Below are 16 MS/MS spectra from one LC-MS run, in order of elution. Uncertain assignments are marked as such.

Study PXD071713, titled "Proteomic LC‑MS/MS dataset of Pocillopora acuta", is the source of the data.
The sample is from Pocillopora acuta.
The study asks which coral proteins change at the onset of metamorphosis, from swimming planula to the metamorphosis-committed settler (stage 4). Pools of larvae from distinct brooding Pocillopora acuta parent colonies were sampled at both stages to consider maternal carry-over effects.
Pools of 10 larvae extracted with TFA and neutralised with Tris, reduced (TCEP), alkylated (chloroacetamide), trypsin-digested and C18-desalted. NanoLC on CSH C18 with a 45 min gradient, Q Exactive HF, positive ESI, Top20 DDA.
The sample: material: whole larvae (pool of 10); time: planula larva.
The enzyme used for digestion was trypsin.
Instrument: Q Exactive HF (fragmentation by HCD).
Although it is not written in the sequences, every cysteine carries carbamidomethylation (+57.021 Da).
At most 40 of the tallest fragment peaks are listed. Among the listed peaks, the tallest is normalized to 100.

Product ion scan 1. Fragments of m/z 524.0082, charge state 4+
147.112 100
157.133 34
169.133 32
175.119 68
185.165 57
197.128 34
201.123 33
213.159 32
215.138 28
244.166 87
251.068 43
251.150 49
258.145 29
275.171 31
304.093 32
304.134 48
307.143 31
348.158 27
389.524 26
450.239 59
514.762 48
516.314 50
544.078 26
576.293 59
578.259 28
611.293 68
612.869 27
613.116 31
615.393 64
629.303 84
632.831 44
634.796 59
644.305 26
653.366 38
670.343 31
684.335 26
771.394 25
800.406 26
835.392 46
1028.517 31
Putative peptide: LHRDTLYECCGAVLQGAK picked at isotope +2, very likely
Fragment annotation:
147.112 100 y1
157.133 34 ?
169.133 32 ?
175.119 68 ?
185.165 57 ?
197.128 34 ?
201.123 33 y2-NH3
213.159 32 ?
215.138 28 ?
244.166 87 ?
251.068 43 ?
251.150 49 b2
258.145 29 y3-NH3
275.171 31 y3
304.093 32 ?
304.134 48 ?
307.143 31 ?
348.158 27 ?
389.524 26 ?
450.239 59 b7^2+
514.762 48 b8^2+
516.314 50 y5
544.078 26 ?
576.293 59 ?
578.259 28 ?
611.293 68 ?
612.869 27 ?
613.116 31 ?
615.393 64 ?
629.303 84 ?
632.831 44 ?
634.796 59 ?
644.305 26 ?
653.366 38 ?
670.343 31 ?
684.335 26 ?
771.394 25 ?
800.406 26 ?
835.392 46 ?
1028.517 31 b8

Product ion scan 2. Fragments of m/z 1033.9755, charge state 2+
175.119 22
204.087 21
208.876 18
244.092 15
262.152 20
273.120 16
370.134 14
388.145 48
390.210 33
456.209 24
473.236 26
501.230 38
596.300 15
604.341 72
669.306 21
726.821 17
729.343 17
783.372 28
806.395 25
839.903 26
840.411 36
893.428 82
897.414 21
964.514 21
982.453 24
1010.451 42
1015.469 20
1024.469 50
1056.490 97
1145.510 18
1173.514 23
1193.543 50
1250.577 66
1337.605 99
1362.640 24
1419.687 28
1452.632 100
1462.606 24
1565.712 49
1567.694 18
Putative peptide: SGQDLLDSGHYSSDTIQSR picked at isotope +1, near certain
Fragment annotation:
175.119 22 y1
204.087 21 ?
208.876 18 ?
244.092 15 internal QD
262.152 20 y2
273.120 16 b3
370.134 14 b4-H2O
388.145 48 b4
390.210 33 y3
456.209 24 ?
473.236 26 a5
501.230 38 b5
596.300 15 b6-H2O
604.341 72 y5
669.306 21 y12^2+
726.821 17 y13^2+
729.343 17 b7
783.372 28 y14^2+
806.395 25 y7
839.903 26 y15^2+
840.411 36 y15^2+ M+1
893.428 82 y8
897.414 21 y16^2+
964.514 21 ?
982.453 24 a10
1010.451 42 b10
1015.469 20 ?
1024.469 50 parent-H2O^2+
1056.490 97 y9
1145.510 18 ?
1173.514 23 b11
1193.543 50 y10
1250.577 66 y11
1337.605 99 y12
1362.640 24 ?
1419.687 28 ?
1452.632 100 y13
1462.606 24 b14
1565.712 49 y14
1567.694 18 ?

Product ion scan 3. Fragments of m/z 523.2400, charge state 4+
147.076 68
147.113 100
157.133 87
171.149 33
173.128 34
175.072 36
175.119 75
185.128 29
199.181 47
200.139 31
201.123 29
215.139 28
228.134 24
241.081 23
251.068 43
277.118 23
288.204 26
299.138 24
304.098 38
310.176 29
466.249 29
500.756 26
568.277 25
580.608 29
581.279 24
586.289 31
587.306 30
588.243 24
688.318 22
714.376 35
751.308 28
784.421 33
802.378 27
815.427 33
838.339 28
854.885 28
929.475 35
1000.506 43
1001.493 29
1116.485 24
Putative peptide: SSSSHFEYYANTKEFYK picked at isotope +2, near certain
Fragment annotation:
147.076 68 a2
147.113 100 y1
157.133 87 ?
171.149 33 ?
173.128 34 ?
175.072 36 b2
175.119 75 ?
185.128 29 ?
199.181 47 ?
200.139 31 ?
201.123 29 ?
215.139 28 ?
228.134 24 ?
241.081 23 ?
251.068 43 ?
277.118 23 ?
288.204 26 ?
299.138 24 ?
304.098 38 ?
310.176 29 y2
466.249 29 ?
500.756 26 y8^2+
568.277 25 y4-H2O
580.608 29 y13^3+
581.279 24 ?
586.289 31 y4
587.306 30 ?
588.243 24 ?
688.318 22 ?
714.376 35 y5
751.308 28 ?
784.421 33 ?
802.378 27 ?
815.427 33 y6
838.339 28 ?
854.885 28 ?
929.475 35 y7
1000.506 43 y8
1001.493 29 ?
1116.485 24 ?

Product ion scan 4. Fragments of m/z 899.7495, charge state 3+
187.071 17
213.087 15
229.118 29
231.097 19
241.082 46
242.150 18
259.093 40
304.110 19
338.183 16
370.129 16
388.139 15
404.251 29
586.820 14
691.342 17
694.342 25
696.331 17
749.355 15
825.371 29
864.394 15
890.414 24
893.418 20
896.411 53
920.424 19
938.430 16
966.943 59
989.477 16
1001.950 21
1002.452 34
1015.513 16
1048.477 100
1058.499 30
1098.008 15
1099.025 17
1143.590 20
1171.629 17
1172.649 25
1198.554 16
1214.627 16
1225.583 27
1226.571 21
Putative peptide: DSSYKLYLDDDGVSNKAETAGEYR picked at isotope +1, very likely
Fragment annotation:
187.071 17 ?
213.087 15 ?
229.118 29 ?
231.097 19 ?
241.082 46 ?
242.150 18 ?
259.093 40 ?
304.110 19 ?
338.183 16 y2
370.129 16 ?
388.139 15 ?
404.251 29 ?
586.820 14 ?
691.342 17 y13^2+
694.342 25 b6
696.331 17 y6
749.355 15 ?
825.371 29 y7
864.394 15 ?
890.414 24 ?
893.418 20 parent-H2O^3+
896.411 53 y8
920.424 19 y17^2+
938.430 16 ?
966.943 59 ?
989.477 16 ?
1001.950 21 y18^2+
1002.452 34 y18^2+ M+1
1015.513 16 ?
1048.477 100 ?
1058.499 30 y19^2+
1098.008 15 ?
1099.025 17 ?
1143.590 20 ?
1171.629 17 ?
1172.649 25 ?
1198.554 16 ?
1214.627 16 ?
1225.583 27 y11
1226.571 21 ?

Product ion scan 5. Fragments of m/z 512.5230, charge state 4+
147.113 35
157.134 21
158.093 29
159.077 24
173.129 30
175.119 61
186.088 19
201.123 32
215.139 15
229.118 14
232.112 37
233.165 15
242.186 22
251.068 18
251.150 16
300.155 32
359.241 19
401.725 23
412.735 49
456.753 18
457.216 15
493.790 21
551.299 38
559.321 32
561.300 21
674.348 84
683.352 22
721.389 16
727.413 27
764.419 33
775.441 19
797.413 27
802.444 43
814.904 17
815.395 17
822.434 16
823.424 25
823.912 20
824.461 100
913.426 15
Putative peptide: GTLKPADNFDALKDAEALR picked at isotope +2, near certain
Fragment annotation:
147.113 35 ?
157.134 21 ?
158.093 29 y1-NH3
159.077 24 b2
173.129 30 ?
175.119 61 y1
186.088 19 ?
201.123 32 ?
215.139 15 ?
229.118 14 ?
232.112 37 ?
233.165 15 ?
242.186 22 ?
251.068 18 ?
251.150 16 ?
300.155 32 internal DAL
359.241 19 y3
401.725 23 y7^2+
412.735 49 ?
456.753 18 ?
457.216 15 ?
493.790 21 y9^2+
551.299 38 y10^2+
559.321 32 y5
561.300 21 ?
674.348 84 y6
683.352 22 ?
721.389 16 ?
727.413 27 ?
764.419 33 ?
775.441 19 ?
797.413 27 b8
802.444 43 y7
814.904 17 y15-NH3^2+
815.395 17 ?
822.434 16 ?
823.424 25 ?
823.912 20 ?
824.461 100 ?
913.426 15 ?

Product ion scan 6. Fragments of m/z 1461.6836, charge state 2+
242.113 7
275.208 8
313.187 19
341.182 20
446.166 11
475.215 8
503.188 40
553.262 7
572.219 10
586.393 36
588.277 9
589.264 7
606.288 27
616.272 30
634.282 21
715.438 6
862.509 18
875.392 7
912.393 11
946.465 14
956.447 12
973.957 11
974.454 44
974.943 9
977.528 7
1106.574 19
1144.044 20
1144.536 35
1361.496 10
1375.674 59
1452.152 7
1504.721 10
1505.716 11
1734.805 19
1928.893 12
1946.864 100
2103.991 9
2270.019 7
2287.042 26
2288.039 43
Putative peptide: EGGYGGLPSGVPDTEEPGDEDFEPTIKK picked at isotope +2, very likely
Fragment annotation:
242.113 7 internal PSG
275.208 8 y2
313.187 19 ?
341.182 20 internal PSGV
446.166 11 b5-H2O
475.215 8 internal FEPT
503.188 40 b6-H2O
553.262 7 internal PSGVPD
572.219 10 internal PDTEE
586.393 36 y5
588.277 9 ?
589.264 7 ?
606.288 27 a7
616.272 30 b7-H2O
634.282 21 b7
715.438 6 y6
862.509 18 y7
875.392 7 b10
912.393 11 ?
946.465 14 a11
956.447 12 b11-H2O
973.957 11 y17^2+
974.454 44 b11
974.943 9 ?
977.528 7 y8
1106.574 19 y9
1144.044 20 y21^2+
1144.536 35 y21^2+ M+1
1361.496 10 ?
1375.674 59 y12
1452.152 7 parent-NH3^2+
1504.721 10 y13
1505.716 11 y13 M+1
1734.805 19 y15
1928.893 12 y17-H2O
1946.864 100 y17
2103.991 9 ?
2270.019 7 y21-NH3
2287.042 26 y21
2288.039 43 y21 M+1

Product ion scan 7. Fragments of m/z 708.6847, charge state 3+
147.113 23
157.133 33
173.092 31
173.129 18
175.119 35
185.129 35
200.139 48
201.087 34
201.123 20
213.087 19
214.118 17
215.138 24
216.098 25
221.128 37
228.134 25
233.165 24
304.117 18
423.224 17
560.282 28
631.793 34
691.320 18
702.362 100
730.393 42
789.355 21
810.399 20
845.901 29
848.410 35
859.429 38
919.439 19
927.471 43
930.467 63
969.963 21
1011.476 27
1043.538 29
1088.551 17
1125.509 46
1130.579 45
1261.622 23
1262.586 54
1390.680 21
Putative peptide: LATFIDTVHNYSETLNER picked at isotope +1, near certain
Fragment annotation:
147.113 23 ?
157.133 33 a2
173.092 31 ?
173.129 18 ?
175.119 35 y1
185.129 35 b2
200.139 48 ?
201.087 34 ?
201.123 20 ?
213.087 19 ?
214.118 17 ?
215.138 24 ?
216.098 25 ?
221.128 37 ?
228.134 25 ?
233.165 24 ?
304.117 18 ?
423.224 17 ?
560.282 28 ?
631.793 34 y10^2+
691.320 18 ?
702.362 100 ?
730.393 42 ?
789.355 21 y13^2+
810.399 20 ?
845.901 29 y14^2+
848.410 35 y7
859.429 38 ?
919.439 19 y15^2+
927.471 43 ?
930.467 63 ?
969.963 21 y16^2+
1011.476 27 y8
1043.538 29 ?
1088.551 17 ?
1125.509 46 y9
1130.579 45 ?
1261.622 23 ?
1262.586 54 y10
1390.680 21 ?

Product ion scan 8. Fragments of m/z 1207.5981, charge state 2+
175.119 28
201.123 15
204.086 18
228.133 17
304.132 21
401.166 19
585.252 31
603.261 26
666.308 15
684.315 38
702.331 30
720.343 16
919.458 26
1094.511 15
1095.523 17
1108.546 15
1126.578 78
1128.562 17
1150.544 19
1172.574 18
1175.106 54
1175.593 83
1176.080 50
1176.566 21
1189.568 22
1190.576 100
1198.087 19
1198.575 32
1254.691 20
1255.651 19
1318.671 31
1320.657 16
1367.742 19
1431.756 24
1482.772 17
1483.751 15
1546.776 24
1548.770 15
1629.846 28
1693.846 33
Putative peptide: TTSETTVFDLKPYTSYTM(+15.99)AIK picked at isotope +1, very likely
Fragment annotation:
175.119 28 ?
201.123 15 ?
204.086 18 ?
228.133 17 ?
304.132 21 ?
401.166 19 b4-H2O
585.252 31 ?
603.261 26 b6-H2O
666.308 15 ?
684.315 38 ?
702.331 30 b7-H2O
720.343 16 b7
919.458 26 ?
1094.511 15 ?
1095.523 17 b10
1108.546 15 ?
1126.578 78 y10-CH4SO
1128.562 17 ?
1150.544 19 ?
1172.574 18 y10-H2O
1175.106 54 ?
1175.593 83 ?
1176.080 50 ?
1176.566 21 ?
1189.568 22 ?
1190.576 100 y10
1198.087 19 parent-H2O^2+
1198.575 32 parent-NH3^2+
1254.691 20 ?
1255.651 19 ?
1318.671 31 y11
1320.657 16 b12
1367.742 19 ?
1431.756 24 y12
1482.772 17 ?
1483.751 15 b13
1546.776 24 y13
1548.770 15 ?
1629.846 28 y14-CH4SO
1693.846 33 y14

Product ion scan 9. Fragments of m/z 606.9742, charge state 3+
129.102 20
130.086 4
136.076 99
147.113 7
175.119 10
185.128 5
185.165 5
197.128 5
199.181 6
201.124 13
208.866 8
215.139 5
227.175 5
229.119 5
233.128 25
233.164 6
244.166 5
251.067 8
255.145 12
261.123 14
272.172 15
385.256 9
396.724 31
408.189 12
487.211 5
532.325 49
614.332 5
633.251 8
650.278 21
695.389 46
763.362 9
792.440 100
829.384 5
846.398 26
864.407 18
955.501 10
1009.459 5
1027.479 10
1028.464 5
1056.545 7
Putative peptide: KEDNYLTYPYFIPR, likely
Fragment annotation:
129.102 20 ?
130.086 4 ?
136.076 99 imm Y
147.113 7 ?
175.119 10 y1
185.128 5 ?
185.165 5 ?
197.128 5 internal LT-H2O
199.181 6 ?
201.124 13 ?
208.866 8 ?
215.139 5 internal LT
227.175 5 ?
229.119 5 ?
233.128 25 internal YP-CO
233.164 6 ?
244.166 5 ?
251.067 8 ?
255.145 12 y2-NH3
261.123 14 internal YP
272.172 15 y2
385.256 9 y3
396.724 31 y6^2+
408.189 12 internal PYF
487.211 5 b4
532.325 49 y4
614.332 5 ?
633.251 8 b5-NH3
650.278 21 b5
695.389 46 y5
763.362 9 b6
792.440 100 y6
829.384 5 ?
846.398 26 b7-H2O
864.407 18 b7
955.501 10 y7
1009.459 5 b8-H2O
1027.479 10 b8
1028.464 5 ?
1056.545 7 y8

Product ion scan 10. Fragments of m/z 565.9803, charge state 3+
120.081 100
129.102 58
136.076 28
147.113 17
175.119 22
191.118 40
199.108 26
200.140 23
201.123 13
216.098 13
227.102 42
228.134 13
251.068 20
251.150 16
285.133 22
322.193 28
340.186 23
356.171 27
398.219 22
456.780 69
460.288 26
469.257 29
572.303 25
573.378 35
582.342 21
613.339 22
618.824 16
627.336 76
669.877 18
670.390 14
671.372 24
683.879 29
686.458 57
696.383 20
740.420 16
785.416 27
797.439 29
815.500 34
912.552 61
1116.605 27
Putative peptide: TLLN(+0.98)HVM(+15.99)TRIDIPR, long shot / TLLNHVM(+15.99)TRIDIPR picked at isotope +1, long shot
Either deamidation, or the instrument picked a heavier isotope.
Fragment annotation (best match):
120.081 100 ?
129.102 58 ?
136.076 28 ?
147.113 17 ?
175.119 22 y1
191.118 40 ?
199.108 26 ?
200.140 23 ?
201.123 13 ?
216.098 13 ?
227.102 42 ?
228.134 13 ?
251.068 20 ?
251.150 16 ?
285.133 22 ?
322.193 28 ?
340.186 23 b6^2+
356.171 27 ?
398.219 22 ?
456.780 69 ?
460.288 26 ?
469.257 29 ?
572.303 25 ?
573.378 35 ?
582.342 21 ?
613.339 22 ?
618.824 16 y10-NH3^2+
627.336 76 y10^2+
669.877 18 ?
670.390 14 ?
671.372 24 ?
683.879 29 ?
686.458 57 ?
696.383 20 ?
740.420 16 ?
785.416 27 ?
797.439 29 ?
815.500 34 ?
912.552 61 ?
1116.605 27 y9

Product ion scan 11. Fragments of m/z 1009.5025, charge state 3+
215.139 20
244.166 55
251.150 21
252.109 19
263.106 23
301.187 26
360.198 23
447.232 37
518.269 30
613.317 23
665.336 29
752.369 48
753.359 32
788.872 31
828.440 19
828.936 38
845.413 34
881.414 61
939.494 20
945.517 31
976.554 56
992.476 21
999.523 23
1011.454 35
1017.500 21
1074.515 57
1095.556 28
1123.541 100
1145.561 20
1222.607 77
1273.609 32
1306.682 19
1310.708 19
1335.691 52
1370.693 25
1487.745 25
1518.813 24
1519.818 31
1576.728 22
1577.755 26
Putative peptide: IKVVSTSEDTDSNEAIIVIEESFASGQR picked at isotope +2, very likely
Fragment annotation:
215.139 20 ?
244.166 55 ?
251.150 21 ?
252.109 19 ?
263.106 23 ?
301.187 26 ?
360.198 23 y3
447.232 37 y4
518.269 30 y5
613.317 23 ?
665.336 29 y6
752.369 48 y7
753.359 32 b14^2+
788.872 31 b15^2+
828.440 19 ?
828.936 38 ?
845.413 34 b16^2+
881.414 61 y8
939.494 20 ?
945.517 31 ?
976.554 56 ?
992.476 21 ?
999.523 23 b19-NH3^2+
1011.454 35 ?
1017.500 21 ?
1074.515 57 ?
1095.556 28 ?
1123.541 100 y10
1145.561 20 ?
1222.607 77 y11
1273.609 32 ?
1306.682 19 ?
1310.708 19 ?
1335.691 52 y12
1370.693 25 ?
1487.745 25 ?
1518.813 24 ?
1519.818 31 y14
1576.728 22 b15
1577.755 26 ?

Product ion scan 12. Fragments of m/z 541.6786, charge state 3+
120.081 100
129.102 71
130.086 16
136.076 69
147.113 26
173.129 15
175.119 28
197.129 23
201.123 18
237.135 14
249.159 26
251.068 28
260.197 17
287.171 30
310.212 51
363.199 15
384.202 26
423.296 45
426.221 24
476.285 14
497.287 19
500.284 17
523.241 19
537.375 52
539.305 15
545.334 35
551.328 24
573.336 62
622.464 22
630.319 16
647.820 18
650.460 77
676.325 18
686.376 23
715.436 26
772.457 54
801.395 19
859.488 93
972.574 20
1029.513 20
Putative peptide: KVPVLIISGGLGDLIK picked at isotope +1, near certain
Fragment annotation:
120.081 100 ?
129.102 71 y1-H2O
130.086 16 y1-NH3
136.076 69 ?
147.113 26 y1
173.129 15 ?
175.119 28 ?
197.129 23 ?
201.123 18 ?
237.135 14 ?
249.159 26 ?
251.068 28 ?
260.197 17 y2
287.171 30 ?
310.212 51 internal PVL
363.199 15 ?
384.202 26 ?
423.296 45 internal PVLI
426.221 24 ?
476.285 14 ?
497.287 19 ?
500.284 17 ?
523.241 19 ?
537.375 52 b5
539.305 15 ?
545.334 35 y5
551.328 24 ?
573.336 62 ?
622.464 22 a6
630.319 16 ?
647.820 18 ?
650.460 77 b6
676.325 18 ?
686.376 23 ?
715.436 26 y7
772.457 54 y8
801.395 19 ?
859.488 93 y9
972.574 20 y10
1029.513 20 ?

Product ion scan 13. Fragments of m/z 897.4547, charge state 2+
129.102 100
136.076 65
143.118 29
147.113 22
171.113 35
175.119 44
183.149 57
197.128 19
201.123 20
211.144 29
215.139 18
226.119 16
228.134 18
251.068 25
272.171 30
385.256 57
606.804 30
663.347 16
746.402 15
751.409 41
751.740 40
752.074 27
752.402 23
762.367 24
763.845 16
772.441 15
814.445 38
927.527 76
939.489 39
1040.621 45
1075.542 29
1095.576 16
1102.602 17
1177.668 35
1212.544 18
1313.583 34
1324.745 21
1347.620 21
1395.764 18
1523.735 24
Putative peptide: GIVPITCDELFQAMAK picked at isotope +1, likely
Fragment annotation:
129.102 100 y1-H2O
136.076 65 ?
143.118 29 a2
147.113 22 y1
171.113 35 b2
175.119 44 ?
183.149 57 ?
197.128 19 ?
201.123 20 y2-NH3
211.144 29 ?
215.139 18 ?
226.119 16 ?
228.134 18 ?
251.068 25 ?
272.171 30 ?
385.256 57 ?
606.804 30 ?
663.347 16 ?
746.402 15 ?
751.409 41 ?
751.740 40 ?
752.074 27 ?
752.402 23 ?
762.367 24 y13^2+
763.845 16 ?
772.441 15 ?
814.445 38 ?
927.527 76 ?
939.489 39 ?
1040.621 45 ?
1075.542 29 ?
1095.576 16 ?
1102.602 17 ?
1177.668 35 ?
1212.544 18 y10
1313.583 34 y11
1324.745 21 ?
1347.620 21 ?
1395.764 18 ?
1523.735 24 y13

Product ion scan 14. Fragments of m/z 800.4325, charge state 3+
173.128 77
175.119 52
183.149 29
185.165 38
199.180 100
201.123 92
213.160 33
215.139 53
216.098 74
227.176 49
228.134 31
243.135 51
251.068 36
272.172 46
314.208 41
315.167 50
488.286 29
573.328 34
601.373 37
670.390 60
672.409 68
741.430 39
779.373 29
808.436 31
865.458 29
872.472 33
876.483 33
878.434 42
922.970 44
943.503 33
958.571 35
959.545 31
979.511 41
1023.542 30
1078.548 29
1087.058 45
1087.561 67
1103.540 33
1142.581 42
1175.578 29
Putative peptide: SLLVDPGVTVLQACAMAGVEIPR picked at isotope +3, very likely
Fragment annotation:
173.128 77 a2
175.119 52 y1
183.149 29 ?
185.165 38 ?
199.180 100 ?
201.123 92 b2
213.160 33 ?
215.139 53 ?
216.098 74 ?
227.176 49 ?
228.134 31 internal AGV
243.135 51 ?
251.068 36 ?
272.172 46 y2
314.208 41 b3
315.167 50 ?
488.286 29 ?
573.328 34 ?
601.373 37 ?
670.390 60 y6
672.409 68 ?
741.430 39 y7
779.373 29 ?
808.436 31 ?
865.458 29 ?
872.472 33 y8
876.483 33 ?
878.434 42 ?
922.970 44 ?
943.503 33 y9
958.571 35 ?
959.545 31 ?
979.511 41 ?
1023.542 30 ?
1078.548 29 ?
1087.058 45 ?
1087.561 67 ?
1103.540 33 y10
1142.581 42 ?
1175.578 29 ?

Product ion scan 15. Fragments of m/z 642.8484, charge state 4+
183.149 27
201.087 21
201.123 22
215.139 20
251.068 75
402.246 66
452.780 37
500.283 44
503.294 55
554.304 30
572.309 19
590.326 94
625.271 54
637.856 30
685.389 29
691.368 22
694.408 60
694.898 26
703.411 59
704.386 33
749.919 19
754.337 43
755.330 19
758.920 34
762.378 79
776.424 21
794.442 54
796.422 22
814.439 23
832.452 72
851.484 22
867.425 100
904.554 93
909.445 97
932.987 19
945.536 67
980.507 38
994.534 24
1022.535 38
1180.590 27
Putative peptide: YKEFDALLAELSNKLELSTGAVR picked at isotope +1, near certain
Fragment annotation:
183.149 27 ?
201.087 21 internal AE
201.123 22 internal LS
215.139 20 ?
251.068 75 ?
402.246 66 y4
452.780 37 ?
500.283 44 ?
503.294 55 y5
554.304 30 ?
572.309 19 ?
590.326 94 y6
625.271 54 ?
637.856 30 y12^2+
685.389 29 ?
691.368 22 ?
694.408 60 ?
694.898 26 ?
703.411 59 y7
704.386 33 ?
749.919 19 y14-H2O^2+
754.337 43 b6
755.330 19 ?
758.920 34 y14^2+
762.378 79 ?
776.424 21 ?
794.442 54 y15^2+
796.422 22 ?
814.439 23 y8-H2O
832.452 72 y8
851.484 22 ?
867.425 100 b7
904.554 93 ?
909.445 97 ?
932.987 19 b16^2+
945.536 67 y9
980.507 38 b8
994.534 24 ?
1022.535 38 ?
1180.590 27 b10

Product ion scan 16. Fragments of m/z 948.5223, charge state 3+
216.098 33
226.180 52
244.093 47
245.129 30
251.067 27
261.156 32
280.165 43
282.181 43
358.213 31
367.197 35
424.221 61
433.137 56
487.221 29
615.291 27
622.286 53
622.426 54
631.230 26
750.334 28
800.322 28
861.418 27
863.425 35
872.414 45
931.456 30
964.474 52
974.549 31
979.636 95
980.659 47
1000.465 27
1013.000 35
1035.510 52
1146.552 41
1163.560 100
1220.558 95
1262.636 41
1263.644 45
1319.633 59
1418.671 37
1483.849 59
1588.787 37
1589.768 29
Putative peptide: KPAVLIPFLPLSFVVGYQADYVYGGK picked at isotope +2, very likely
Fragment annotation:
216.098 33 ?
226.180 52 ?
244.093 47 ?
245.129 30 ?
251.067 27 ?
261.156 32 y3
280.165 43 b3-NH3
282.181 43 ?
358.213 31 internal IPF
367.197 35 ?
424.221 61 y4
433.137 56 ?
487.221 29 ?
615.291 27 ?
622.286 53 ?
622.426 54 b6
631.230 26 ?
750.334 28 ?
800.322 28 ?
861.418 27 ?
863.425 35 ?
872.414 45 y8
931.456 30 ?
964.474 52 ?
974.549 31 ?
979.636 95 b9
980.659 47 ?
1000.465 27 y9
1013.000 35 ?
1035.510 52 ?
1146.552 41 ?
1163.560 100 ?
1220.558 95 y11
1262.636 41 ?
1263.644 45 ?
1319.633 59 y12
1418.671 37 y13
1483.849 59 ?
1588.787 37 ?
1589.768 29 ?